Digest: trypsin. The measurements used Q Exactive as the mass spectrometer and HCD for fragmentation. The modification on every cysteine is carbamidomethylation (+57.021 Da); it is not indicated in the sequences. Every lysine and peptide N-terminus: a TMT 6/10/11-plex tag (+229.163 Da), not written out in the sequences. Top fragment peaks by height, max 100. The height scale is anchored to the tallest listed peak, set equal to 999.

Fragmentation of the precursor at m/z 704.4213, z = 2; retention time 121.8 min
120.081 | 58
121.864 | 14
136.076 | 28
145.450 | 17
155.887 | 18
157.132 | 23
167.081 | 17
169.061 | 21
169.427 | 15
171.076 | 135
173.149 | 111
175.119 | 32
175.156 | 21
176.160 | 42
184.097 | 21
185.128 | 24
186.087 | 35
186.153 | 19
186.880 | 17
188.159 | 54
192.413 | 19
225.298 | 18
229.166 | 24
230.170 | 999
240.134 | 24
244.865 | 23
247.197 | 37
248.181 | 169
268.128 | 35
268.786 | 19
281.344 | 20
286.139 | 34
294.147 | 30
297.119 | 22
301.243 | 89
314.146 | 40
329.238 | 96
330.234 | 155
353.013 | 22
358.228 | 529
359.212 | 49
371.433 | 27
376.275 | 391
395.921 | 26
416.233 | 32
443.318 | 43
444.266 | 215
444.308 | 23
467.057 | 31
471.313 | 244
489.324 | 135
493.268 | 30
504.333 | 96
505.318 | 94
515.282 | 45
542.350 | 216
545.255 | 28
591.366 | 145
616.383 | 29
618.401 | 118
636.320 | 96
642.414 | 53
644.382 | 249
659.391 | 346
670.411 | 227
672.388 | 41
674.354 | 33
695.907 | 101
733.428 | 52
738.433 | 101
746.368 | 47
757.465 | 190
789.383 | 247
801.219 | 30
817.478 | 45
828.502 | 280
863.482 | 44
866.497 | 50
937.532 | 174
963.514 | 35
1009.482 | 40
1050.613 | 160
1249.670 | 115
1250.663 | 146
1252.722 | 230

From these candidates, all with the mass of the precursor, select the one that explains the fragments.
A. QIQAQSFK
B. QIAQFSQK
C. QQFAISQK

B, QIAQFSQK. Matched ions (b and y): 7 for A, 12 for B and 6 for C.

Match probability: 0.99
Fragment ions: {"imm F": 120.08, "whole tag": 230.17, "a1": 330.23, "b1": 358.23, "y1": 376.28, "a2": 443.32, "b2": 471.31, "y2": 504.33, "b3": 542.35, "y3": 591.37, "a4": 642.41, "b4": 670.41, "precursor-NH3++": 695.91, "y4": 738.43, "b5": 817.48, "y5": 866.50, "y6": 937.53, "y7": 1050.61}
Likely interfering peptide: VDTEDIEK [z=2] - b2 444.27, y2 505.32, y3 618.40, b4 674.35, y4 733.43, b5 789.38, y6 963.51